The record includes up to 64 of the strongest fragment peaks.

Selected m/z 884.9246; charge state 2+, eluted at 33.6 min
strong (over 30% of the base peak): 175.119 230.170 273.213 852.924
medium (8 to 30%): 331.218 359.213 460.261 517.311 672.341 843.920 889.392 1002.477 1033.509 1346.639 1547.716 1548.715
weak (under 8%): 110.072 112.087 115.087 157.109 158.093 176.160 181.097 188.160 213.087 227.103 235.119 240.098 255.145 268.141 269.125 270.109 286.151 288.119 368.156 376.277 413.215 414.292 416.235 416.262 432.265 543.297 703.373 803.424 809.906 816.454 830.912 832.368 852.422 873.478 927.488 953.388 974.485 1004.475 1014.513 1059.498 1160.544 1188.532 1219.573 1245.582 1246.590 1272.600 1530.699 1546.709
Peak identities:
- 175.119: y1 +R
- 416.262: y3 +LQ
- 517.311: y4 +T
- 703.373: y6 +GE
- 816.454: y7 +L
- 873.478: y8 +G
- 1033.509: y9 +C(+57.02)
- 359.213: b1 +(+229.16)-E
- 460.261: b2 +T
- 953.388: b6
- 157.109: y1-H2O
- 158.093: y1-NH3
- 286.151: y2-NH3
- 1245.582: y11-CH4SO
- 1346.639: y12-CH4SO
- 543.297: b3-CH4SO
- 672.341: b4-CH4SO
- 832.368: b5-CH4SO
- 889.392: b6-CH4SO
- 1002.477: b7-CH4SO
- 1059.498: b8-CH4SO
- 1188.532: b9-CH4SO
- 331.218: a1
- 432.265: a2
- 852.924: precursor-CH4SO^2+
- 270.109: internal-GET-H2O
- 288.119: internal-GET
- 112.087: imm. R-NH3
- 230.170: tag ion
- 1246.590: y11-CH4SO isotope
Possible identities:
1. (+229.16)-ETM(+15.99)EC(+57.02)GLGETLQR | near certain, 99%
PTMs: a TMT 6/10/11-plex tag on the N-terminus, oxidation on M3 and carbamidomethylation on C5
Precursor error: +0.7 ppm
Share of listed intensity explained: 68%
Bond coverage: 9 of 12
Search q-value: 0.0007
Organism: Mus musculus
Measured neutral mass: 1767.835 Da
Order not fixed by the main ion series: M3-E4, G8-E9, L11-Q12

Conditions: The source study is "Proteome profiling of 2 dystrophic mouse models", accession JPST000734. Organism: Mus musculus. Sample details: strain: C57BL/6 background; material: tibialis anterior muscle; health: mixed: healthy and Duchenne muscular dystrophy models; time: 16 weeks of age; multiplexed genotypes: wild type, mdx, mdx52 (3 mice each); fraction: IEF fraction 29. The sample was digested using trypsin. Tandem mass spectra were obtained on Q Exactive by means of HCD fragmentation.